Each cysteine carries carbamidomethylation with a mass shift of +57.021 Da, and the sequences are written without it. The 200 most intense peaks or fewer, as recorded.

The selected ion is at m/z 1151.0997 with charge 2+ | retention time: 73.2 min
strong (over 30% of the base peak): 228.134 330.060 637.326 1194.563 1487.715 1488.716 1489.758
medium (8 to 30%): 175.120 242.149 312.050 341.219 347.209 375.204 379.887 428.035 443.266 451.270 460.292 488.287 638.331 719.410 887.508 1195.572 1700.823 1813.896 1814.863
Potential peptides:
1. AGVFILNVGHVAEEIDGEYLR	90%
Chemical formula: C104H161N27O32; Calculated monoisotopic mass: 2300.1801 Da; Precursor error: +2.1 ppm; Explained intensity: 71%; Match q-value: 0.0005
Annotated peaks:
y5: 637.326
y10: 1194.563
y13 iso1: 1488.716
y13: 1487.715
b3: 228.134
y1: 175.120
y10 iso1: 1195.572
y15: 1700.823
b4: 375.204
y5 iso1: 638.331
y16: 1813.896
a5: 460.292
b5: 488.287
y3: 451.270
a4: 347.209
int ILN: 341.219

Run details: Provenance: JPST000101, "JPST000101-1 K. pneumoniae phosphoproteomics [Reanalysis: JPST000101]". The sample was taken from Klebsiella pneumoniae. Recorded for this sample: extract: phosphopeptide enrichment. Proteins were proteolysed with trypsin. The instrument used was TripleTOF 5600.